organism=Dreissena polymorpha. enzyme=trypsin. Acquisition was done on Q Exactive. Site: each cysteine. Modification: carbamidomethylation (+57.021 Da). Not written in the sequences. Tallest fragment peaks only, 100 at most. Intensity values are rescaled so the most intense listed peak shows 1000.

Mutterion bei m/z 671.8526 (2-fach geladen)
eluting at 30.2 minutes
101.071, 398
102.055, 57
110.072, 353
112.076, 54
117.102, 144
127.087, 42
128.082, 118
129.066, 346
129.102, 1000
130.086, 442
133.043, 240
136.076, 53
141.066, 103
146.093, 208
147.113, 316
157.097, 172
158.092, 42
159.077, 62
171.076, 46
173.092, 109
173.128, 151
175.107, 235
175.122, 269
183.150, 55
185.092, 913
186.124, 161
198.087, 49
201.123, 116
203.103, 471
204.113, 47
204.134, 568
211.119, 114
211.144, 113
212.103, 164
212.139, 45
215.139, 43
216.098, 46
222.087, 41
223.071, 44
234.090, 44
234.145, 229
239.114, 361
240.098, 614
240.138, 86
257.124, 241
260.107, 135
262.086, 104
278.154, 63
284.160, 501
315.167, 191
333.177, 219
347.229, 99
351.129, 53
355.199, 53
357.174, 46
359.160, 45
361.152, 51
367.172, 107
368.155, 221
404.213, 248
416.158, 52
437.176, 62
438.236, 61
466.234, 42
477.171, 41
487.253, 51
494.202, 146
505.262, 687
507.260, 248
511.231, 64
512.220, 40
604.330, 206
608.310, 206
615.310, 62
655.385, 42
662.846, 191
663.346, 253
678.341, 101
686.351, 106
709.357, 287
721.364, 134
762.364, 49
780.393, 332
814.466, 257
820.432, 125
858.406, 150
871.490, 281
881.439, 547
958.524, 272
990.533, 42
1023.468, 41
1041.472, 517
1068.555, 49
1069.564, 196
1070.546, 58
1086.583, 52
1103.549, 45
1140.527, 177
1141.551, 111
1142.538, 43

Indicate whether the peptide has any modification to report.
No, there is none to report.

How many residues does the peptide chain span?
The peptide is 13 residues long.

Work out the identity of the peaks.
101.071 [a1], 102.055 [imm E], 129.102 [y1-H2O], 130.086 [y1-NH3], 147.113 [y1], 186.124 [y2-H2O], 204.134 [y2], 239.114 [b2-H2O], 240.098 [b2-NH3], 257.124 [b2], 315.167 [y3-H2O], 333.177 [y3], 355.199 [internal-SGPL], 367.172 [b3-H2O], 368.155 [b3-NH3], 404.213 [y4], 487.253 [y5-H2O], 505.262 [y5], 511.231 [b5-H2O], 604.330 [y6], 662.846 [prec-H2O^2], 663.346 [prec-NH3^2], 721.364 [b7-H2O], 814.466 [y8], 820.432 [b8-H2O], 871.490 [y9], 958.524 [y10], 1069.564 [y11-NH3], 1086.583 [y11]

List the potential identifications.
* QQQSGPLVTAEGK, 99%
Likely co-fragmented peptide: TTVCTATTCISK, 2+, precursor 671.82. Ions: 203.103 [b2], 234.145 [y2], 347.229 [y3], 507.260 [y4], 608.310 [y5], 709.357 [y6], 780.393 [y7], 881.439 [y8], 1041.472 [y9]